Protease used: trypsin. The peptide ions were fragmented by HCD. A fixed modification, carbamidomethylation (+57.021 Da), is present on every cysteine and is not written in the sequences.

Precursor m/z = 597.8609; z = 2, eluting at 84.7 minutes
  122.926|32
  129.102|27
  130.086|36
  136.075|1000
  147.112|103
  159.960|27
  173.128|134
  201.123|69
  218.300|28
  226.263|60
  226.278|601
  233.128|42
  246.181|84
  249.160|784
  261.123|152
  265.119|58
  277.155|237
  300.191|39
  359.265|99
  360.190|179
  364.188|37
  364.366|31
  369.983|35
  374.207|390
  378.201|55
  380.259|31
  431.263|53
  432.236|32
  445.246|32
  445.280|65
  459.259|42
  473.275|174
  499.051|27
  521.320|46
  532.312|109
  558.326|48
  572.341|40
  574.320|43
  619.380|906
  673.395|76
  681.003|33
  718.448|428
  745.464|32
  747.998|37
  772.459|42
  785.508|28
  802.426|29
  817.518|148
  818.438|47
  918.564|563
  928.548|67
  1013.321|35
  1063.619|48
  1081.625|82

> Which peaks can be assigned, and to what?
- 136.075: imm. Y
- 619.380: y5
- 249.160: a2
- 918.564: y8
- 718.448: y6
- 374.207: internal PYL
- 277.155: b2
- 360.190: b3-H2O
- 473.275: internal VPYL
- 261.123: internal PY
- 817.518: y7
- 173.128: internal TV-CO
- 532.312: y9-H2O 2+
- 147.112: y1
- 359.265: y3
- 246.181: y2
- 1081.625: y9
- 673.395: b6
- 201.123: internal TV
- 265.119: internal YT
- 378.201: b3
- 1063.619: y9-H2O
- 558.326: b5-H2O
- 818.438: b7-H2O
- 233.128: internal PY-CO
- 459.259: b4-H2O
- 300.191: internal TVV
- 364.188: internal YTV
- 130.086: y1-NH3
- 129.102: y1-H2O

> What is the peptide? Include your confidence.
LYTVVPYLVK - high